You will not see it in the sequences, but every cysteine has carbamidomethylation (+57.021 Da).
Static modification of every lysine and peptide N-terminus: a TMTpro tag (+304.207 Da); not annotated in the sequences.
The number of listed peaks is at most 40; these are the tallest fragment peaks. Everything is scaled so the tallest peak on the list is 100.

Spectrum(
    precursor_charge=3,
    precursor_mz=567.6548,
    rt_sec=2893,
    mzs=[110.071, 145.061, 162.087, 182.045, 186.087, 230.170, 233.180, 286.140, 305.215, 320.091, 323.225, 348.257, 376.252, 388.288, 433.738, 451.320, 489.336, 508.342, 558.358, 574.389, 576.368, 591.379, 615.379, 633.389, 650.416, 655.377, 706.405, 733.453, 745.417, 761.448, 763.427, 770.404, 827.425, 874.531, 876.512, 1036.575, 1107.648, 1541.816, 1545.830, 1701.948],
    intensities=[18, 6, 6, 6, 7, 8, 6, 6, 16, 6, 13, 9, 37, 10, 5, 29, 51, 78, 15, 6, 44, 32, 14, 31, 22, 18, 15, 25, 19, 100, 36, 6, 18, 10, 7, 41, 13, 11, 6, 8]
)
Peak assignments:
m/z 451.32: y(1) +K
m/z 508.34: y(2) +G
m/z 655.38: y(3) +M[+15.9949]
m/z 770.40: y(4) +D
m/z 827.43: y(5) +G
m/z 376.25: b(1) +A
m/z 489.34: b(2) +I
m/z 576.37: b(3) +S
m/z 633.39: b(4) +G
m/z 761.45: b(5) +Q
m/z 874.53: b(6) +L
m/z 591.38: y(3)-CH4SO
m/z 706.41: y(4)-CH4SO
m/z 763.43: y(5)-CH4SO
m/z 876.51: y(6)-CH4SO
m/z 558.36: b(3)-H2O
m/z 615.38: b(4)-H2O
m/z 348.26: a(1)
m/z 733.45: a(5)
m/z 145.06: int SG
m/z 186.09: int GQ
m/z 286.14: int LGD
m/z 320.09: int GDM[+15.9949]
m/z 305.22: whole tag
Rank 1: AISGQLGDM[+15.9949]GK (0.99)
Molecular formula: C60[13C]14H127N15[15N]4O23S; Error: +0.1 ppm; Explained intensity: 76%; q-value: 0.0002; Protein: Protein piccolo (Pclo, Q9JKS6); Position in protein: 1065-1075; Neutral mass: 1699.943 Da; Stretches of unproven order: none

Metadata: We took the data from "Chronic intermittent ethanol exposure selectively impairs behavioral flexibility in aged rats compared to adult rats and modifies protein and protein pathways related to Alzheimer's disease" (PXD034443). Species: Rattus norvegicus. The sample: material: hippocampus; time: aged (70 weeks old at start); tmt mix: ethanol gavage and water gavage rats; fraction: 7. The protein sample was treated with trypsin for digestion. Data were collected on Q Exactive HF.